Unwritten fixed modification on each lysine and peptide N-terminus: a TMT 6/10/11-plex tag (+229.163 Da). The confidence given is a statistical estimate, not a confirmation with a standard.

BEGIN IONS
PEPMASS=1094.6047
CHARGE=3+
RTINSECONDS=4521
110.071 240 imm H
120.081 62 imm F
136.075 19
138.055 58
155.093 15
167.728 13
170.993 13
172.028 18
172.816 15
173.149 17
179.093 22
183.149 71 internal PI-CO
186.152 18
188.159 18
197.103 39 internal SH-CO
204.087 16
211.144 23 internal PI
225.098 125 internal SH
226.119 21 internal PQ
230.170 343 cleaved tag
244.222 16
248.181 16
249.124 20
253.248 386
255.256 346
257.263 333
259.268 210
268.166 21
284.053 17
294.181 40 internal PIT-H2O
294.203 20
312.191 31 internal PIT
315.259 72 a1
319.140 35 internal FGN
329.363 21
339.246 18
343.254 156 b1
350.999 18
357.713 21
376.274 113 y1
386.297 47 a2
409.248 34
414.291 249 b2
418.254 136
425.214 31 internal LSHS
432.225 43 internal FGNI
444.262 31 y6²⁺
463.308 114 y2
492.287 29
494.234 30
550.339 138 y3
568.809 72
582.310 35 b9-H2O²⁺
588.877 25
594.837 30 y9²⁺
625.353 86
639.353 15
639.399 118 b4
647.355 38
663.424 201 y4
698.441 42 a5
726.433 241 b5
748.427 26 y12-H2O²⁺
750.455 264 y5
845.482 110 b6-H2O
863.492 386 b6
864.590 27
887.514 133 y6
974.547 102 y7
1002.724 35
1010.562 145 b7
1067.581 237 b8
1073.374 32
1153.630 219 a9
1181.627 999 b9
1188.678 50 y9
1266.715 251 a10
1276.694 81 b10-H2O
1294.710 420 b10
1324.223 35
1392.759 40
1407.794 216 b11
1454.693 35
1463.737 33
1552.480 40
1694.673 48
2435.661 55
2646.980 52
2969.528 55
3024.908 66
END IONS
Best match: LAPQSHFGNIIVFDDPITLSHSLSSK
Confidence in the match: 99%
Modified residues: only the fixed ones
Formula: C144[13C]8H239N35[15N]2O43
Theoretical neutral mass: 3280.7862 Da
Precursor error: +1.9 ppm
Share of listed intensity explained: 70%
Bond coverage: 18 of 25
Neutral mass: 3280.792 Da
Stretches of unproven order: P3-Q4, V12-I17, T18-L19

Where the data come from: Sample species: Lathyrus oleraceus subsp. oleraceus. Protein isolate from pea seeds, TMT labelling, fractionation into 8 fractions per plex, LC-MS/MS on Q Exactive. Experimental condition: material: seed protein isolate. Peptides were produced with trypsin as the protease. For these measurements the instrument was Q Exactive.